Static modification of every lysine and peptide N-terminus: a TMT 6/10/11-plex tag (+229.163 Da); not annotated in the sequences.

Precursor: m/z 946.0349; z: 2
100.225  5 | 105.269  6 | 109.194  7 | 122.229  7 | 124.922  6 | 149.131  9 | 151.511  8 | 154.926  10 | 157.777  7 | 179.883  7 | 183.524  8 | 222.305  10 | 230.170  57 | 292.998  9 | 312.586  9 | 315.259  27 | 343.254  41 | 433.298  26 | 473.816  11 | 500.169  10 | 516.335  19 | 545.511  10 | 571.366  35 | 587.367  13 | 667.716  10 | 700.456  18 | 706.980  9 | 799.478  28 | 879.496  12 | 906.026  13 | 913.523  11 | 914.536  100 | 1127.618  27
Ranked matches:
#1 ILDIDNVDLAM(+15.99)GK (99%)
Molecular formula: C77[13C]8H145N17[15N]2O26S
Calculated mass: 1890.0538 Da
Precursor error: +0.8 ppm
Share of listed intensity explained: 49%
Bond coverage: 6 of 12
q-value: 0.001
Measured neutral mass: 1890.055 Da
Residues whose order the peaks leave open: L2-D3, I4-D5, V7-D8, L9-M11, G12-K13
Interpreted peaks:
100.225  5 = ? | 105.269  6 = ? | 109.194  7 = ? | 122.229  7 = ? | 124.922  6 = ? | 149.131  9 = ? | 151.511  8 = ? | 154.926  10 = ? | 157.777  7 = ? | 179.883  7 = ? | 183.524  8 = ? | 222.305  10 = ? | 230.170  57 = tag ion | 292.998  9 = ? | 312.586  9 = ? | 315.259  27 = a1 | 343.254  41 = b1 | 433.298  26 = y2 | 473.816  11 = ? | 500.169  10 = ? | 516.335  19 = y3-CH4SO | 545.511  10 = ? | 571.366  35 = b3 | 587.367  13 = ? | 667.716  10 = ? | 700.456  18 = y5-CH4SO | 706.980  9 = ? | 799.478  28 = b5 | 879.496  12 = ? | 906.026  13 = ? | 913.523  11 = b6 | 914.536  100 = ? | 1127.618  27 = b8

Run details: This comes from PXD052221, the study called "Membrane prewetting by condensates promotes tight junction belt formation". Sample organism: Canis lupus familiaris. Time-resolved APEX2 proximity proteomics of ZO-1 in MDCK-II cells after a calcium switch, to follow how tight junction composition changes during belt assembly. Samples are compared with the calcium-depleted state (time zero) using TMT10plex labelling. Sample conditions: strain: MDCK-II. The digesting enzyme was trypsin. The measurements were made on Orbitrap Fusion Lumos.